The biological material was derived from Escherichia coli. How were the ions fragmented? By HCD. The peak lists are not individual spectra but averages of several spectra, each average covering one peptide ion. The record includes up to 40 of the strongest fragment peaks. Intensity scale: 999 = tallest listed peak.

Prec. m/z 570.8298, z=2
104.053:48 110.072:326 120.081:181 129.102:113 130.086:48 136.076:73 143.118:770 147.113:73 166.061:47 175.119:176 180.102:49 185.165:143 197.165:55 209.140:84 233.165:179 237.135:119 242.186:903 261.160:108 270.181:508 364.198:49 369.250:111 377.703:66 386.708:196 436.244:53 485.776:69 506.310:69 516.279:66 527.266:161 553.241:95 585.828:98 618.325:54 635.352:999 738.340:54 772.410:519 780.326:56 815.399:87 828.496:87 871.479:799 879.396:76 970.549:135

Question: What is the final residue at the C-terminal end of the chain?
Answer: R, arginine.

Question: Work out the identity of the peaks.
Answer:
* 110.07 = H immonium
* 136.08 = Y immonium
* 143.12 = a1
* 175.12 = y1
* 209.14 = internal VH-CO
* 237.14 = internal VH
* 242.19 = a2
* 270.18 = b2
* 369.25 = b3
* 377.70 = y6-H2O²⁺
* 386.71 = y6²⁺
* 436.24 = y7²⁺
* 485.78 = y8²⁺
* 506.31 = b4
* 618.33 = y5-NH3
* 635.35 = y5
* 772.41 = y6
* 871.48 = y7
* 970.55 = y8

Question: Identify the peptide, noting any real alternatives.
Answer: [Carbamidomethyl]-LVVHPYTVR
Certainty: 99%

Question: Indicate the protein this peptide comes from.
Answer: Glycerophosphodiester phosphodiesterase, periplasmic (glpQ, P09394), residues 308 to 316.

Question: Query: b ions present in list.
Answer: b2, b3 and b4.